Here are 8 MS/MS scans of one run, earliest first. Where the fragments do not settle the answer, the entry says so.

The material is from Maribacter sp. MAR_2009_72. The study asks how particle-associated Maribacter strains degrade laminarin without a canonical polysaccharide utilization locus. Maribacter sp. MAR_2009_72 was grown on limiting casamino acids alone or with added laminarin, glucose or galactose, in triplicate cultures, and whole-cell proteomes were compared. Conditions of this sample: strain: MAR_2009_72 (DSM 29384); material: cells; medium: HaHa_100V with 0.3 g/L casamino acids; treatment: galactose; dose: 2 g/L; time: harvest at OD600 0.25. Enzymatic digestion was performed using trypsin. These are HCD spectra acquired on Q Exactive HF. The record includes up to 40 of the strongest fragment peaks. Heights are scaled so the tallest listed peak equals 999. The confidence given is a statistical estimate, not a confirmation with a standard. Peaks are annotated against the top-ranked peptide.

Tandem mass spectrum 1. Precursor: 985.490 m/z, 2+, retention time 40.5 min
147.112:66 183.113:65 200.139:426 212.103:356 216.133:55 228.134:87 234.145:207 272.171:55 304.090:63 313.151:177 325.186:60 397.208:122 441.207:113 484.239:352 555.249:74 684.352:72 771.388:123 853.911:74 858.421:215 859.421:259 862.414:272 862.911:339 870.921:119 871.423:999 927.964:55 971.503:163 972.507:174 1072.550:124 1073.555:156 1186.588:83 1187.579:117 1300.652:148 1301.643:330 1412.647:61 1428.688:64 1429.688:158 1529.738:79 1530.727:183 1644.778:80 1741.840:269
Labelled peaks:
147.11 → y1
234.15 → y2
397.21 → y3
484.24 → y4
684.35 → y6
771.39 → y7
858.42 → y8
971.50 → y9
1072.55 → y10
1186.59 → y11
1428.69 → y13
1529.74 → y14
870.92 → y16(2+)
228.13 → b2
325.19 → b3
216.13 → y2-18
862.41 → y16-17(2+)
200.14 → a2
212.10 → int PN
313.15 → int PNT
441.21 → int PNTQ
555.25 → int PNTQN
859.42 → y8+i
862.91 → y16-17(2+)+i
871.42 → y16(2+)+i
972.51 → y9+i
1073.56 → y10+i
1429.69 → y13+i
Proposed peptide: NLPNTQNNTLSSSISYSK at M+2
Confidence: 0.40
Next best: NLPNTQ[+0.9840]NNTLSSSISYSK at M+1, probability 0.25; NLPN[+0.9840]TQNNTLSSSISYSK at M+1, probability 0.25; NLPNTQNN[+0.9840]TLSSSISYSK at M+1, probability 0.05
The extra dalton could be deamidation or an isotope peak.
Neutral mass: 1968.965 Da (M+2 peak)

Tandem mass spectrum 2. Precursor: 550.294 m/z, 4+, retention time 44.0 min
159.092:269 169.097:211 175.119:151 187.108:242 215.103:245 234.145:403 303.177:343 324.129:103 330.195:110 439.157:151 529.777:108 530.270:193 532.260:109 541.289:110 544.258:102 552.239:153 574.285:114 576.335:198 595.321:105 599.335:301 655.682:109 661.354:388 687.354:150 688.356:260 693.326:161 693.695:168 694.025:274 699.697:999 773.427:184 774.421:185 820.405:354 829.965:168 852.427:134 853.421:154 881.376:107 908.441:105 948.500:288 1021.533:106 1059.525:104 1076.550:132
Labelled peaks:
234.15 → y2
576.34 → y5
820.41 → y7
948.50 → y8
1076.55 → y9
595.32 → y10(2+)
773.43 → y13(2+)
829.97 → y14(2+)
599.34 → y15(3+)
661.35 → y17(3+)
699.70 → y18(3+)
215.10 → b2
1059.53 → y9-17
529.78 → y9-18(2+)
530.27 → y9-17(2+)
852.43 → b15-18(2+)
187.11 → a2
324.13 → int ADH
439.16 → int DADH
Proposed peptide: VDADHIDKLIQKEDTQISK at M+2
Confidence: 0.99
Next best: n/a
PTMs: none | Monoisotopic mass: 2195.1434 Da | Bonds covered: 11 of 18 | Neutral mass: 2197.147 Da (M+2 peak) | Residues the ladder does not order: A3-D4, D7-L9, E13-D14, T15-I17, S18-K19

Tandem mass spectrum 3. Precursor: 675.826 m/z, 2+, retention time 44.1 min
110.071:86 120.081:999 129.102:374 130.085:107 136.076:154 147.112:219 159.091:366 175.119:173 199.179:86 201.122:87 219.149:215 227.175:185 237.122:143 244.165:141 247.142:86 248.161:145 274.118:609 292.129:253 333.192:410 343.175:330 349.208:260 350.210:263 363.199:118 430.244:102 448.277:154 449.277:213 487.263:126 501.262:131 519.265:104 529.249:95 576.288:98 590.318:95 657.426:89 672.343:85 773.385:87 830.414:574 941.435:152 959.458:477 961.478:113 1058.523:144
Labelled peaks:
147.11 → y1
333.19 → y2
430.24 → y3
487.26 → y4
672.34 → y6
773.39 → y7
830.41 → y8
959.46 → y9
1058.52 → y10
292.13 → b3
129.10 → y1-18
130.09 → y1-17
941.44 → y9-18
274.12 → b3-18
219.15 → int FV-28
247.14 → int FV
120.08 → immonium F
159.09 → immonium W
Proposed peptide: GSFVEGTANGPWK at M+1
Confidence: 0.99
Next best: n/a
PTMs: none | Monoisotopic mass: 1348.6412 Da | Bonds covered: 9 of 12 | Neutral mass: 1349.637 Da (M+1 peak) | Residues the ladder does not order: G1-F3, A8-N9

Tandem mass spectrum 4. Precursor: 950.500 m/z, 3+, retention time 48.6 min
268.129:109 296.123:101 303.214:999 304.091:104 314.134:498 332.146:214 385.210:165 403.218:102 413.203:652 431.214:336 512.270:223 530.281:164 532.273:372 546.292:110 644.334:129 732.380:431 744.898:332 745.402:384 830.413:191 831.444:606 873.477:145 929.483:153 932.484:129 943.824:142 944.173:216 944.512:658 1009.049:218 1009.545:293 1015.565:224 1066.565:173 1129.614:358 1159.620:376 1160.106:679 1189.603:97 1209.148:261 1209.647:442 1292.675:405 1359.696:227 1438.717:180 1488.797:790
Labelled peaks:
303.21 → y2
732.38 → y5
831.44 → y6
1015.57 → y8
1129.61 → y9
1292.68 → y10
1488.80 → y12
744.90 → y12(2+)
1009.05 → y17(2+)
1066.57 → y18(2+)
1209.15 → y20(2+)
332.15 → b3
431.21 → b4
530.28 → b5
1359.70 → b12
314.13 → b3-18
413.20 → b4-18
512.27 → b5-18
403.22 → a4
943.82 → p-18(3+)
745.40 → y12(2+)+i
1009.55 → y17(2+)+i
1209.65 → y20(2+)+i
Proposed peptide: ETTVVWDKNTGKPVYNAIVWQDKR at M+2
Confidence: 0.99
Next best: n/a
PTMs: none | Monoisotopic mass: 2846.4715 Da | Bonds covered: 12 of 23 | Neutral mass: 2848.478 Da (M+2 peak) | Residues the ladder does not order: E1-T3, K8-K12, P13-V14, A17-I18, W20-D22, K23-R24

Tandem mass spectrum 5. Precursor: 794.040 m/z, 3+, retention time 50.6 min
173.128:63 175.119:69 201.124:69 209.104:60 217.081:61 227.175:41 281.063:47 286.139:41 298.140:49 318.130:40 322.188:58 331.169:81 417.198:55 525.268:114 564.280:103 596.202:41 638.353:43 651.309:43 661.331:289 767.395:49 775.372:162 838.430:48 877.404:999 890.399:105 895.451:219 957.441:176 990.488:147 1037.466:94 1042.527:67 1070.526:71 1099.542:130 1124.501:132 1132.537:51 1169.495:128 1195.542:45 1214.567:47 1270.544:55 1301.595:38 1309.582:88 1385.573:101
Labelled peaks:
175.12 → y1
564.28 → y4
661.33 → y5
331.17 → y5(2+)
775.37 → y6
890.40 → y7
1037.47 → y8
1124.50 → y9
1195.54 → y10
1309.58 → y11
209.10 → b2
322.19 → b3
957.44 → b9
1070.53 → b10
1042.53 → a10
Proposed peptide: AHLTQGADYINASFDNPPYER at M+1
Confidence: 0.99
Next best: n/a
PTMs: none | Monoisotopic mass: 2378.0927 Da | Bonds covered: 12 of 20 | Neutral mass: 2379.098 Da (M+1 peak) | Residues the ladder does not order: A1-H2, T4-Y9, P18-E20

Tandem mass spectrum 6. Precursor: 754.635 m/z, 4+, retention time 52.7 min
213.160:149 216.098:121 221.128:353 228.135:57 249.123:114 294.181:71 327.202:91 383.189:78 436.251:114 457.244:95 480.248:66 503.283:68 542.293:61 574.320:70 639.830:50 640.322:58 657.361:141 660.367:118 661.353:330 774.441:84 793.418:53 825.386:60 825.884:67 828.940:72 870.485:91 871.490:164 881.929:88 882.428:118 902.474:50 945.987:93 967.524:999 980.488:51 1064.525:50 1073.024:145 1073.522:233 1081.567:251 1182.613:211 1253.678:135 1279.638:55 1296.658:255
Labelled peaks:
503.28 → y4
574.32 → y5
661.35 → y6
774.44 → y7
871.49 → y8
436.25 → y8(2+)
1253.68 → y12
249.12 → b2
825.39 → b15(2+)
881.93 → b16(2+)
1073.02 → b20(2+)
221.13 → a2
457.24 → int TINQ
480.25 → int PVADP
825.88 → b15(2+)+i
882.43 → b16(2+)+i
1073.52 → b20(2+)+i
Proposed peptide: TFATADHNTPTINQHLPVADPLSAN[+0.9840]QLK
Confidence: 0.60
Next best: TFATADHNTPTINQHLPVADPLSANQ[+0.9840]LK, probability 0.30
Positional isomers that this scan does not fully resolve.
Neutral mass: 3014.511 Da

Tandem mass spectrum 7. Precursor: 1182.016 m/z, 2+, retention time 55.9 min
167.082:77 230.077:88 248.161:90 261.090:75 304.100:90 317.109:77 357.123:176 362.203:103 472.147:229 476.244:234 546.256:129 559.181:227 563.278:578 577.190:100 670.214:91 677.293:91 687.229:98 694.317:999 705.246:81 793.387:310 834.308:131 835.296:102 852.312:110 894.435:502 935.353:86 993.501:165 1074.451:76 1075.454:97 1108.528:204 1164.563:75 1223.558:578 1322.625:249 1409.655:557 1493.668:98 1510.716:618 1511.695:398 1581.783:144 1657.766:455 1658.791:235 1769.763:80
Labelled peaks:
248.16 → y2
362.20 → y3
476.24 → y4
563.28 → y5
694.32 → y6
793.39 → y7
894.44 → y8
993.50 → y9
1108.53 → y10
1223.56 → y11
1322.63 → y12
1409.66 → y13
1510.72 → y14
1657.77 → y15
261.09 → b2
577.19 → b5
705.25 → b6
852.31 → b7
546.26 → y5-17
677.29 → y6-17
1493.67 → y14-17
357.12 → b3-18
472.15 → b4-18
559.18 → b5-18
834.31 → b7-18
835.30 → b7-17
935.35 → b8-18
230.08 → int ND
317.11 → int NDS
Proposed peptide: EMNDSQFTSVDDVTVMSNNTK at M+1
Confidence: 0.99
Next best: n/a
PTMs: none | Monoisotopic mass: 2361.0101 Da | Bonds covered: 16 of 20 | Neutral mass: 2362.017 Da (M+1 peak) | Residues the ladder does not order: E1-M2, N3-S5, T20-K21

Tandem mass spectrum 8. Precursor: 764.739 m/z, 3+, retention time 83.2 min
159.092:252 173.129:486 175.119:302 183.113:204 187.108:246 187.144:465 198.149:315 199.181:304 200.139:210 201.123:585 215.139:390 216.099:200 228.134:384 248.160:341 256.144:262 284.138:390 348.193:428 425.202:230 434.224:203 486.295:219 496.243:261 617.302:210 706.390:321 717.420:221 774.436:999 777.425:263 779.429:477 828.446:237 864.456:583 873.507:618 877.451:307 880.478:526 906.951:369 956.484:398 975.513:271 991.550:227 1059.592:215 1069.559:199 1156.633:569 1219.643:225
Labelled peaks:
248.16 → y2
434.22 → y4
717.42 → y7
774.44 → y8
873.51 → y9
1059.59 → y10
1156.63 → y11
201.12 → b2
348.19 → b3
183.11 → b2-18
173.13 → a2
228.13 → int GGL
159.09 → immonium W
Proposed peptide: SIFIGLN[+0.9840]GDFAPWVGGLIADTK
Confidence: 0.60
Next best: SIFIGLNGDFAPWVGGLIADTK at M+1, probability 0.25
The extra dalton could be deamidation or an isotope peak.
Neutral mass: 2291.195 Da